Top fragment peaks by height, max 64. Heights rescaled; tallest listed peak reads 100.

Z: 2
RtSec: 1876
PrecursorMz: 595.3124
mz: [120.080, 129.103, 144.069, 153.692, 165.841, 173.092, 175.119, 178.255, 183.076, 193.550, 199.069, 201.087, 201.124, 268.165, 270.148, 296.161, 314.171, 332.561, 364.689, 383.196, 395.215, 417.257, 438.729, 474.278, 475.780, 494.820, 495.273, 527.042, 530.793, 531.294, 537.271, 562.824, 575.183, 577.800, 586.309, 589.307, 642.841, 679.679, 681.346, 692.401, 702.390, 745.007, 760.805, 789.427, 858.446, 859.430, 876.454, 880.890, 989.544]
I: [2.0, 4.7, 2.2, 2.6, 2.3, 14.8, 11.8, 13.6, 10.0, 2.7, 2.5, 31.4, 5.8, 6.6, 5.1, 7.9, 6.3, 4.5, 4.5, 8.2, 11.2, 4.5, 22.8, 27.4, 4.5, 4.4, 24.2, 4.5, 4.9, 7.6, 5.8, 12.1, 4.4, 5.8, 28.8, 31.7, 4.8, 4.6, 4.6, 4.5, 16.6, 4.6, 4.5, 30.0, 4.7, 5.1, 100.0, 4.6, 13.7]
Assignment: EAISSLDGKNR, probability 0.99
Mods: none
Monoisotopic mass: 1188.6099 Da
Explained intensity: 76%
Backbone bonds with an ion: 9 of 10
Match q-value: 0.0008
From protein: U3 small nucleolar RNA-associated protein 14 homolog A (UTP14A, Q9BVJ6)
Location: 48-58
Precursor neutral mass: 1188.610 Da
Stretches of unproven order: K9-N10
Fragment ions:
876.454: y8
589.307: y5
201.087: b2
789.427: y7
586.309: precursor-H2O++
474.278: y4
495.273: y9++
438.729: y8++
702.390: y6
173.092: a2
989.544: y9
175.119: y1
395.215: y7++
183.076: b2-H2O
383.196: b4-H2O
296.161: b3-H2O
314.171: b3
201.124: IS internal
859.430: y8-NH3
530.793: y10++
858.446: y8-H2O
417.257: y3

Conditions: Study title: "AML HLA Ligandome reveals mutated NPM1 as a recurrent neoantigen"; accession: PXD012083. The sample comes from Homo sapiens. Experimental condition: clinical group: acute myeloid leukemia; extract: HLA-bound peptides (immunoprecipitation). The peptides were analyzed without enzymatic digestion. Peptides were fragmented with HCD.